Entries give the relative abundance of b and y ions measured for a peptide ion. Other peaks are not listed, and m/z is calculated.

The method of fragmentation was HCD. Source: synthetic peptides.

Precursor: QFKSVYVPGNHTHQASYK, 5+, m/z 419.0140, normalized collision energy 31
147.113 / 442 (y1)
310.176 / 236 (y2)
397.208 / 277 (y3)
404.229 / 113 (b3)
413.867 / 1000 (y11(3+))
417.709 / 88 (y7(2+))
468.245 / 178 (y4)
486.238 / 137 (y8(2+))
543.260 / 96 (y9(2+))
571.771 / 376 (y10(2+))
590.330 / 28 (b5)
596.304 / 185 (y5)
620.297 / 789 (y11(2+))
733.363 / 190 (y6)
753.393 / 40 (b6)
834.410 / 246 (y7)
971.469 / 26 (y8)

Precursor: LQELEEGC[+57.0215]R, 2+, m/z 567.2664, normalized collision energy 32
175.119 / 165 (y1)
242.150 / 745 (b2)
371.193 / 309 (b3)
392.171 / 232 (y3)
521.214 / 303 (y4)
613.319 / 30 (b5)
650.256 / 420 (y5)
742.362 / 49 (b6)
763.340 / 469 (y6)
892.383 / 1000 (y7)
1020.441 / 55 (y8)

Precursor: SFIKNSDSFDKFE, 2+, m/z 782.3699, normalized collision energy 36
148.060 / 95 (y1)
235.108 / 1000 (b2)
295.129 / 303 (y2)
348.192 / 112 (b3)
396.698 / 6 (b7(2+))
423.224 / 234 (y3)
440.214 / 4 (b8(2+))
476.287 / 25 (b4)
538.251 / 118 (y4)
590.330 / 127 (b5)
608.778 / 34 (y10(2+))
665.320 / 10 (y11(2+))
677.362 / 35 (b6)
685.319 / 32 (y5)
708.843 / 10 (b12(2+))
772.351 / 56 (y6)
792.389 / 86 (b7)
879.421 / 32 (b8)
887.378 / 25 (y7)
974.410 / 42 (y8)
1026.489 / 20 (b9)
1088.453 / 68 (y9)
1141.516 / 66 (b10)
1216.548 / 71 (y10)
1269.611 / 15 (b11)
1329.632 / 18 (y11)

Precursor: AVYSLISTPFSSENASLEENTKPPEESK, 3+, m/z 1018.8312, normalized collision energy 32
147.113 / 17 (y1)
171.113 / 123 (b2)
234.145 / 49 (y2)
334.176 / 70 (b3)
363.187 / 37 (y3)
421.208 / 109 (b4)
492.230 / 12 (y4)
534.292 / 66 (b5)
589.283 / 94 (y5)
647.376 / 27 (b6)
686.336 / 1000 (y6)
814.430 / 57 (y7)
901.426 / 10 (y16(2+))
915.478 / 32 (y8)
944.942 / 14 (y17(2+))
988.458 / 26 (y18(2+))
1029.521 / 41 (y9)
1110.519 / 122 (y20(2+))
1158.564 / 45 (y10)
1161.043 / 19 (y21(2+))
1204.559 / 29 (y22(2+))
1261.101 / 20 (y23(2+))
1287.606 / 45 (y11)
1400.690 / 14 (y12)
1487.722 / 55 (y13)
1558.760 / 24 (y14)
1672.802 / 22 (y15)
1801.845 / 12 (y16)

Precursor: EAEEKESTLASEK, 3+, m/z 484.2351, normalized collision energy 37
147.113 / 408 (y1)
201.087 / 80 (b2)
217.616 / 18 (y4(2+))
274.158 / 16 (y5(2+))
276.155 / 214 (y2)
330.130 / 16 (b3)
363.187 / 629 (y3)
434.225 / 1000 (y4)
496.767 / 41 (y9(2+))
547.309 / 363 (y5)
561.288 / 18 (y10(2+))
587.267 / 20 (b5)
588.275 / 5 (b11(2+))
625.809 / 7 (y11(2+))
648.356 / 105 (y6)
661.328 / 12 (y12(2+))
716.310 / 8 (b6)
735.388 / 136 (y7)
803.342 / 5 (b7)
864.431 / 112 (y8)
904.389 / 5 (b8)
992.526 / 21 (y9)
1121.568 / 7 (y10)

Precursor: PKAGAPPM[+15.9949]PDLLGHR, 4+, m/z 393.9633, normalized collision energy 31
156.593 / 45 (y2(2+))
175.119 / 360 (y1)
213.129 / 32 (b5(2+))
226.155 / 132 (b2)
241.645 / 57 (y4(2+))
261.655 / 420 (b6(2+))
269.821 / 45 (y7(3+))
297.192 / 52 (b3)
298.187 / 39 (y5(2+))
310.182 / 315 (b7(2+))
312.178 / 99 (y2)
354.214 / 61 (b4)
355.701 / 20 (y6(2+))
369.199 / 1000 (y3)
383.534 / 40 (y10(3+))
383.699 / 124 (b8(2+))
404.227 / 450 (y7(2+))
425.251 / 342 (b5)
477.745 / 70 (y8(2+))
482.283 / 470 (y4)
489.739 / 78 (b10(2+))
522.303 / 268 (b6)
526.271 / 171 (y9(2+))
574.798 / 58 (y10(2+))
595.367 / 497 (y5)
619.356 / 10 (b7)
710.394 / 347 (y6)
766.392 / 25 (b8)
807.447 / 711 (y7)
954.483 / 16 (y8)

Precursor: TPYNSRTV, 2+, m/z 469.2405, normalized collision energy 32
118.086 / 10 (y1)
199.108 / 137 (b2)
219.134 / 21 (y2)
360.177 / 37 (b6(2+))
362.171 / 32 (b3)
370.190 / 20 (y6(2+))
375.235 / 25 (y3)
410.701 / 44 (b7(2+))
418.717 / 833 (y7(2+))
462.267 / 191 (y4)
476.214 / 10 (b4)
563.246 / 2 (b5)
576.310 / 785 (y5)
719.347 / 9 (b6)
739.373 / 1000 (y6)
820.395 / 5 (b7)
836.426 / 180 (y7)

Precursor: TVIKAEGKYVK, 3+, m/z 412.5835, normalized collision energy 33
147.113 / 230 (y1)
201.123 / 231 (b2)
246.181 / 90 (y2)
297.684 / 64 (y5(2+))
314.207 / 12 (b3)
397.724 / 39 (y7(2+))
409.245 / 159 (y3)
461.771 / 534 (y8(2+))
513.340 / 18 (b5)
518.313 / 240 (y9(2+))
537.340 / 26 (y4)
567.848 / 55 (y10(2+))
594.361 / 185 (y5)
723.404 / 184 (y6)
794.441 / 1000 (y7)
922.536 / 237 (y8)

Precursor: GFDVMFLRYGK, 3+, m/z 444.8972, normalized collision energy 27
147.113 / 37 (y1)
204.134 / 27 (y2)
205.097 / 220 (b2)
320.124 / 132 (b3)
367.198 / 42 (y3)
392.229 / 107 (y6(2+))
457.749 / 639 (y7(2+))
507.284 / 312 (y8(2+))
523.299 / 101 (y4)
564.797 / 1000 (y9(2+))
636.383 / 279 (y5)
638.331 / 6 (y10(2+))
783.451 / 562 (y6)
914.492 / 473 (y7)

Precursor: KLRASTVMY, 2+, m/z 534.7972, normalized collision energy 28
182.081 / 542 (y1)
313.122 / 499 (y2)
329.206 / 28 (b6(2+))
378.740 / 426 (b7(2+))
398.287 / 24 (b3)
444.260 / 788 (b8(2+))
657.404 / 81 (b6)
756.473 / 1000 (b7)
827.408 / 45 (y7)
887.513 / 544 (b8)
940.492 / 52 (y8)

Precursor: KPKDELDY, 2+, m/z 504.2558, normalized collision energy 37
182.081 / 1000 (y1)
226.155 / 391 (b2)
297.108 / 344 (y2)
299.663 / 20 (b5(2+))
354.250 / 61 (b3)
356.205 / 39 (b6(2+))
413.719 / 77 (b7(2+))
469.277 / 69 (b4)
598.320 / 193 (b5)
711.404 / 250 (b6)
782.357 / 58 (y6)
826.430 / 334 (b7)
879.409 / 202 (y7)

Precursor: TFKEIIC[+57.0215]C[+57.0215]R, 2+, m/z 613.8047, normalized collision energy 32
175.119 / 88 (y1)
249.123 / 88 (b2)
335.150 / 39 (y2)
377.218 / 31 (b3)
489.747 / 531 (y7(2+))
495.180 / 208 (y3)
506.261 / 168 (b4)
563.281 / 91 (y8(2+))
608.264 / 410 (y4)
619.345 / 68 (b5)
721.348 / 589 (y5)
732.429 / 20 (b6)
850.391 / 1000 (y6)
978.486 / 447 (y7)